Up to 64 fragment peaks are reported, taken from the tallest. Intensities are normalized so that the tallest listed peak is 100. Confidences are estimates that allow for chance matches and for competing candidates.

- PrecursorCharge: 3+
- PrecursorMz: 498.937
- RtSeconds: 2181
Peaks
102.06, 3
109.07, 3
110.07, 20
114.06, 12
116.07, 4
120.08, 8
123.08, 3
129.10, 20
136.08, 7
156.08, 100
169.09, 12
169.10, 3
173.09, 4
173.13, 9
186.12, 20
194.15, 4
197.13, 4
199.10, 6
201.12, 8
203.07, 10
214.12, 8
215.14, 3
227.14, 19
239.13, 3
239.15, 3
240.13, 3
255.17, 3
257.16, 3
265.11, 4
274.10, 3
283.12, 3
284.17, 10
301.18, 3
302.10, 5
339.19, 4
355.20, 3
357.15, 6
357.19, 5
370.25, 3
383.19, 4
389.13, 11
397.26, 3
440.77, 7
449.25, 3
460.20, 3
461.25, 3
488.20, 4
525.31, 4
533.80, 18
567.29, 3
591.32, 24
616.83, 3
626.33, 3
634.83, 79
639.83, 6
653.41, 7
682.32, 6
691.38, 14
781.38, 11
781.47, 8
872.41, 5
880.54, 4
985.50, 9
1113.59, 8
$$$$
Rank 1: [Acetyl]-ALSDADVQKQIKH, 0.99
Mods: acetylation on the N-terminus
Elemental formula: C64H107N19O22
Monoisotopic mass: 1493.7838 Da
Bond coverage: 11 of 12
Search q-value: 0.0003
Species: Mus musculus
Precursor neutral mass: 1493.789 Da
Order not shown by the fragments: A5-D6
Annotated peaks: immonium H 110.07, b1 114.06, y1 156.08, internal LS-CO 173.13, internal LS 201.12, internal SD 203.07, b2 227.14, internal QK 257.16, internal SDA 274.10, y2 284.17, internal DAD 302.10, internal KQI 370.25, internal SDAD 389.13, y3 397.26, y7²⁺ 440.77, y12³⁺ 461.25, y4 525.31, y9²⁺ 533.80, y10²⁺ 591.32, y11²⁺ 634.83, y5 653.41, y12²⁺ 691.38, y6 781.47, y7 880.54

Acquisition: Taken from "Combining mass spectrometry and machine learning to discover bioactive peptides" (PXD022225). Biological source: Mus musculus. Experimental condition: material: brain; strain: C57BL/KS; genotype: Lepr db/+; health: lean control; time: age 15 weeks. Note that the peptides were measured with no protease digestion. MS2 fragmentation method: HCD.